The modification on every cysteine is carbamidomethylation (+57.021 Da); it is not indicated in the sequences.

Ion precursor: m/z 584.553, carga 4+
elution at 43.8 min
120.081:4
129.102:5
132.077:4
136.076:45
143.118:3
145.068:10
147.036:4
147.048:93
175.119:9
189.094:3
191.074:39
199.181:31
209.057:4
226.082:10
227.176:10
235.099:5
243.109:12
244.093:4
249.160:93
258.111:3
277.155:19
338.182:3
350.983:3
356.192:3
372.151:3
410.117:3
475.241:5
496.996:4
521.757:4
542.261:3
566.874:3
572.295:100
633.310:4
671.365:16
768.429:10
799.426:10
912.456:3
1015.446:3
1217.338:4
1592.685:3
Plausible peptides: {"YIQDKFNLTGLNEQVPHYR": 0.90}
Modified residues: none
Chemical formula: C106H159N29O31
Source protein: Casein kinase II subunit beta (CSNK2B, P67870)
Residues: 29-47
Protein's organism: Homo sapiens
Precursor neutral mass: 2334.183 Da
Order taken from the database: Y1-I2, Q3-L11, N12-E13
Labelled peaks: 120.081 imm. F, 136.076 imm. Y, 175.119 y1, 244.093 int QD, 249.160 a2, 258.111 int EQ, 277.155 b2, 338.182 y2, 372.151 int NEQ, 475.241 y3, 521.757 y8^2, 572.295 y4, 671.365 y5, 799.426 y6

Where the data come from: The sample derives from Homo sapiens. Precursor fragmentation: HCD.